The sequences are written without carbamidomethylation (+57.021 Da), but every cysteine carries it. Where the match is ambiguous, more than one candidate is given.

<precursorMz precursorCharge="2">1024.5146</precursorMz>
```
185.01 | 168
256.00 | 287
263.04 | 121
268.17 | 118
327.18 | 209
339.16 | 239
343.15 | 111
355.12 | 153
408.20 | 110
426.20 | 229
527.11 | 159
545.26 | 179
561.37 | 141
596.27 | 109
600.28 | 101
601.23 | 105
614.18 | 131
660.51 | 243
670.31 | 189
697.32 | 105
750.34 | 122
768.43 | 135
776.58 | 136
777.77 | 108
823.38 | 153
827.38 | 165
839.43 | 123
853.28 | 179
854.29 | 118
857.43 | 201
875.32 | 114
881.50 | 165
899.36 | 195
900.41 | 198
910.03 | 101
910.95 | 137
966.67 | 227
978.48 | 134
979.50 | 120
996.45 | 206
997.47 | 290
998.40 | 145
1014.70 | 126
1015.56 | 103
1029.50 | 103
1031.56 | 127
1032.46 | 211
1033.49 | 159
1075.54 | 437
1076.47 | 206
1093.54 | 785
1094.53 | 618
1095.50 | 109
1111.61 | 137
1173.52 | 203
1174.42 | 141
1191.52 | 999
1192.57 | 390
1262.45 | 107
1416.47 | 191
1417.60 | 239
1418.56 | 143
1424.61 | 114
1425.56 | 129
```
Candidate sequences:
* SPAVATSTAAPPPPSS(+79.97)PLPSK(+8.01), probability 80%
* SPAVATSTAAPPPPS(+79.97)SPLPSK(+8.01), probability 10%
The site of the modification is ambiguous.
Source protein: Ubiquitin-associated protein 2-like (UBAP2L, Q14157) | Residues: 439-459 | Species: Homo sapiens
Fragment assignments (first sequence):
m/z 339.16: y3
m/z 900.41: y8
m/z 997.47: y9
m/z 1094.53: y10
m/z 1191.52: y11
m/z 185.01: b2
m/z 256.00: b3
m/z 355.12: b4
m/z 426.20: b5
m/z 527.11: b6
m/z 614.18: b7
m/z 857.43: b10
m/z 996.45: y10-98
m/z 1093.54: y11-98
m/z 1173.52: y11-18
m/z 408.20: b5-18
m/z 697.32: b8-18
m/z 768.43: b9-18
m/z 839.43: b10-18
m/z 327.18: a4
m/z 596.27: b7-18 or y11^2+
m/z 998.40: y9 iso1
m/z 1095.50: y10 iso1
m/z 1174.42: y11-18 iso1
m/z 1192.57: y11 iso1

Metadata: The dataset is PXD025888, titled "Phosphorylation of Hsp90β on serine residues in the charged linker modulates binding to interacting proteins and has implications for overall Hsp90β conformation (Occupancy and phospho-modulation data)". The sample was taken from Homo sapiens. The spectra were recorded on Orbitrap Fusion. Fragment tolerance: 0.5 m/z.